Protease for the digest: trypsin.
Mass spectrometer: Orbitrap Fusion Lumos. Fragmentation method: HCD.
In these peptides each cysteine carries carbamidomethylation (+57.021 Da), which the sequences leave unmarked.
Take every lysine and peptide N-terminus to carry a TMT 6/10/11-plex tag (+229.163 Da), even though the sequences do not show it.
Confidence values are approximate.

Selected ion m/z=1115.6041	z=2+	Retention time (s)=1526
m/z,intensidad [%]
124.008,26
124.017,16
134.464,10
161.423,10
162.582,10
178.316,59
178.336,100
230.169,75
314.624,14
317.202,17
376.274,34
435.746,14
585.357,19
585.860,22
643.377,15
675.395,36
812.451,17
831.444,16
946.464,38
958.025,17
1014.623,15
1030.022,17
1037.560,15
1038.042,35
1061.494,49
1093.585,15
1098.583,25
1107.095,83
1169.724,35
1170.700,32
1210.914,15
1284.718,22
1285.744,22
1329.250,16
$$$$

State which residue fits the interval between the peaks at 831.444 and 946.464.
Difference 115.020, in line with aspartate (D) (residue mass 115.027).

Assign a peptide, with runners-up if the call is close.
  SGNLTEDDKHNNAK: 99%

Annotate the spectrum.
| m/z | ion |
|---|---|
| 1107.095 | precursor-NH3^2 |
| 230.169 | tag ion |
| 1061.494 | b_8 |
| 946.464 | b_7 |
| 675.395 | y_4 |
| 1169.724 | y_6 |
| 376.274 | y_1 |
| 1284.718 | y_7 |
| 812.451 | y_5 |
| 317.202 | b_1 |
| 831.444 | b_6 |

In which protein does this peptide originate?
Plastin-3 (PLS3, P13797), residues 574 to 587.

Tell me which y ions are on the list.
y1, y4, y5, y6 and y7.